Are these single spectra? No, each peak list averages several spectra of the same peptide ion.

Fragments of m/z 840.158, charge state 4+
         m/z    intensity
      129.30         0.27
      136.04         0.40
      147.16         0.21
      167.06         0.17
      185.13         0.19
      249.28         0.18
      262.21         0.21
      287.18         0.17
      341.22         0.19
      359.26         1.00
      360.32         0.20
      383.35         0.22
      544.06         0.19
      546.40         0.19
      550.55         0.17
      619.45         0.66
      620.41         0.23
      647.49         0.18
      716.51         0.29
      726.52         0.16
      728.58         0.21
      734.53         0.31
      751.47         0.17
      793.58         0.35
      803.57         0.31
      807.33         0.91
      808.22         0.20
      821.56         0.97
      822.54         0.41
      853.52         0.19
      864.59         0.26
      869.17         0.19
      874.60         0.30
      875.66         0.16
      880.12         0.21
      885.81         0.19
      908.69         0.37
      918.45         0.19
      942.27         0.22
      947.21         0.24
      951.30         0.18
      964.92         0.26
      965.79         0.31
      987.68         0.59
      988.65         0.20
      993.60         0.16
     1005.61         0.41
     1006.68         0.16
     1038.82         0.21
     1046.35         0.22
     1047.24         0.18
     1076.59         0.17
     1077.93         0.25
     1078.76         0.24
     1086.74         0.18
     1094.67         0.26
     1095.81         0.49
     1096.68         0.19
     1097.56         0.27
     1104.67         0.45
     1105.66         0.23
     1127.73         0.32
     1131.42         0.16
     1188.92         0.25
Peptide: RLIYTSSPSVVFDGVHGIFNADESM[+15.9949]PYPDK
Chance of being right: 99%
Alternative assignments: none found
Modified residues: oxidation on M25 | Intensity explained: 61%
Fragment assignments: y3 359.26; b7 821.56; y5 619.45; b9-H2O 987.68; b20²⁺ 1095.81; b10 1104.67; b9 1005.61; b7 isotope 822.54; imm Y 136.04; b17²⁺ 908.69; y20²⁺ 1127.73; b6 734.53; b7-H2O 803.57; b6-H2O 716.51; y9 1097.56; b22²⁺ 1188.92; y19²⁺ 1077.93; y17²⁺ 947.21; y5 isotope 620.41; b10 isotope 1105.66; b3 383.35; b19²⁺ 1038.82; y1 147.16; b16²⁺ 880.12; y2 262.21; y3 isotope 360.32; y7 853.52; y15²⁺ 869.17; b4 546.40; y16²⁺ 918.45; b5 647.49; b20-H2O²⁺ or b10-H2O 1086.74; b9 isotope 1006.68; b21²⁺ 1131.42

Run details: The sample was sourced from Zea mays. MS2 fragmentation method: HCD. Fragment masses are of low resolution, good to about 0.5 m/z.